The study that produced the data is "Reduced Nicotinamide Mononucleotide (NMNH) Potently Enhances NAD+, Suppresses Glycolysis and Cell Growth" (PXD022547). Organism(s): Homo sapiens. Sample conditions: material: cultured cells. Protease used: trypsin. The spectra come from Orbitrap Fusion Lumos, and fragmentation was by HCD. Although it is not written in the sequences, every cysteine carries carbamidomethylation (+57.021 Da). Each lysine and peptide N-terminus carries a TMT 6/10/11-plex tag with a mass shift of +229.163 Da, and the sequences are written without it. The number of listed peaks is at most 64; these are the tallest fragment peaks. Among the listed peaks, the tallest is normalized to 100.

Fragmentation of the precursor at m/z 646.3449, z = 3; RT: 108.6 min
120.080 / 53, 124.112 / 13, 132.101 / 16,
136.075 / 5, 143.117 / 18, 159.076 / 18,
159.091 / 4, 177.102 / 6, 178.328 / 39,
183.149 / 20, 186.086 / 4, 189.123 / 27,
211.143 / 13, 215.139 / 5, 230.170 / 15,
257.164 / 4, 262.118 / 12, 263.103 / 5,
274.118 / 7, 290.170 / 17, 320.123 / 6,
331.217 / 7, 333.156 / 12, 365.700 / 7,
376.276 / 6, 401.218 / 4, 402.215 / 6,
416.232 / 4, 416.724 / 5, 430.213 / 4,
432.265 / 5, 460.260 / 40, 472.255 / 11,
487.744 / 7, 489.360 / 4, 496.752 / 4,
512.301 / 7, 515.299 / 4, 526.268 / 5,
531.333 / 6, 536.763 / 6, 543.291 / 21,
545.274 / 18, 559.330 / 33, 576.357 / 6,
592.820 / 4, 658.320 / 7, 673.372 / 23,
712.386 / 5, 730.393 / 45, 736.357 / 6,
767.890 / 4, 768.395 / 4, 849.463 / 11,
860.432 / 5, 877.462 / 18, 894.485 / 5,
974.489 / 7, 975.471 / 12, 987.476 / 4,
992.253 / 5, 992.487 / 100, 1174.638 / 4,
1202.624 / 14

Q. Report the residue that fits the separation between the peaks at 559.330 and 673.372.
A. For a gap of 114.042, the match is asparagine (N), with residue mass 114.043.

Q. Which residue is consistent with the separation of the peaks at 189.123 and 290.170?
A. The spacing of 101.047 matches threonine (T), whose residue mass is 101.048.

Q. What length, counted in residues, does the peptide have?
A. It contains 16 residues.

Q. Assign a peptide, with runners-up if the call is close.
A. TEVNGFDPLFNAITGL
Probability correct: 99%
Lower-ranked matches: none

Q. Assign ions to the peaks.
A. b7 (992.487), immonium F (120.080), b5 (730.393), b2 (460.260), b3 (559.330), y2 (189.123), b4 (673.372), int(PLFNA) (543.291), int(PL-CO) (183.149), b6 (877.462), int(TG) (159.076), y3 (290.170), y1 (132.101), tag ion (230.170), b9 (1202.624), int(PL) (211.143), int(FN) (262.118), int(FNA) (333.156), int(PLFN) (472.255), a6 (849.463), b1 (331.217), int(GFD) (320.123), a3 (531.333), int(FD) (263.103), b6-NH3 (860.432), int(IT) (215.139), a2 (432.265), b5-H2O (712.386), int(NA) (186.086)